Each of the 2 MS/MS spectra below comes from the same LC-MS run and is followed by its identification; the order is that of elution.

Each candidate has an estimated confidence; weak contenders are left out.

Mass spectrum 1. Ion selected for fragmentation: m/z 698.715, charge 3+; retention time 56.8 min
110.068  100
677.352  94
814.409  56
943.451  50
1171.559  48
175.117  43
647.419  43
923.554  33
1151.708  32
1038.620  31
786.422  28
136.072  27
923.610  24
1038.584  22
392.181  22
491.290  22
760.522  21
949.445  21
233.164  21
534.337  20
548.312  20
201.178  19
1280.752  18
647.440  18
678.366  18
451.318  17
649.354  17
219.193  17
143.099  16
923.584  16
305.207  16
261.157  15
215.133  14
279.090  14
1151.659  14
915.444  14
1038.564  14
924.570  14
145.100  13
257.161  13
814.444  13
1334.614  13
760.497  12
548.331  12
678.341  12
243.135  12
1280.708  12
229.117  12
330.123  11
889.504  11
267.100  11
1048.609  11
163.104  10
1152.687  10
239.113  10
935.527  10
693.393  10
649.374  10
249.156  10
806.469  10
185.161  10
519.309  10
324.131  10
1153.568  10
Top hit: [+304.2054]-WGEHELDYLLFIVR
Posterior probability: 0.99
Also possible: -
Explained intensity: 48%; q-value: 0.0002; From protein: isopentenyl-diphosphate Delta-isomerase (Ahy_B04g073671, A0A444ZR15)
Peak assignments:
* 110.068 = immonium H
* 175.117 = y(1)+
* 257.161 = y(2)-NH3+
* 392.181 = int(LDY)
* 491.290 = b(1)+
* 534.337 = y(4)+
* 548.312 = b(2)+
* 647.419 = y(5)+
* 649.354 = a(3)+
* 677.352 = b(3)+
* 760.497 = y(6)+
* 814.409 = b(4)+
* 923.584 = y(7)+
* 943.451 = b(5)+
* 1038.584 = y(8)+
* 1151.659 = y(9)+
* 1153.568 = b(7)-H2O+
* 1171.559 = b(7)+
* 1280.708 = y(10)+
* 1334.614 = b(8)+

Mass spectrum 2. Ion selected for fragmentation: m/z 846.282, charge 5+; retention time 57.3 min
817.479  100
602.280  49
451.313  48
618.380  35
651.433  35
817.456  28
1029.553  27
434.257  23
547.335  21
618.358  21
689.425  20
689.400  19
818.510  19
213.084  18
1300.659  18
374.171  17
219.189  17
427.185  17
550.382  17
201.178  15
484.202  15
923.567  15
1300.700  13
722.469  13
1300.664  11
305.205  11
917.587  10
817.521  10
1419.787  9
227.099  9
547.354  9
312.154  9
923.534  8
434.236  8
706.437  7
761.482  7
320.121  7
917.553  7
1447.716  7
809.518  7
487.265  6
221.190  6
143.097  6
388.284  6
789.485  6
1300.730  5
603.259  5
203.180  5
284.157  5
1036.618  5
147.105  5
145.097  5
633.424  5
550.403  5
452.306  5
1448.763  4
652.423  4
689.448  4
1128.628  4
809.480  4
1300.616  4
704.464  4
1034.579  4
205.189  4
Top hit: [+304.2054]-ELAAQPDVDGFLVGGASLK[+304.2054]PEFIDIINSATVK[+304.2054]
Posterior probability: 0.99
Also possible: -
Explained intensity: 56%; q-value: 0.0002; From protein: Triosephosphate isomerase (Ahy_B08g094191, A0A444Y8D3)
Peak assignments:
* 312.154 = int(PDV)
* 320.121 = int(DGF)
* 374.171 = int(PEF)
* 434.257 = b(1)+
* 451.313 = y(1)+
* 484.202 = int(PDVDG)
* 547.335 = b(2)+
* 550.382 = y(2)+
* 602.280 = int(PEFID)
* 618.380 = b(3)+
* 633.424 = y(3)-H2O+
* 651.433 = y(3)+
* 689.425 = b(4)+
* 704.464 = y(4)-H2O+
* 722.469 = y(4)+
* 809.518 = y(5)+
* 817.479 = b(5)+
* 923.534 = y(6)+
* 1029.553 = b(7)+
* 1036.618 = y(7)+
* 1128.628 = b(8)+
* 1300.664 = b(10)+
* 1447.716 = b(11)+

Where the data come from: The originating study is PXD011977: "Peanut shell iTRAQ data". This sample is of Arachis hypogaea origin. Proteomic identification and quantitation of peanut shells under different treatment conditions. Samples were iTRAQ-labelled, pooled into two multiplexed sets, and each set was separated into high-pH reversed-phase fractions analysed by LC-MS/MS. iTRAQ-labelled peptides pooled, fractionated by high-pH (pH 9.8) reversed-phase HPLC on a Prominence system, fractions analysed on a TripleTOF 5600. The sample: run type: fraction series; material: shell; extract: high-pH reversed-phase peptide fraction; itraq channels: mixed treatment conditions. The digestion used trypsin. Spectrometer: TripleTOF 5600.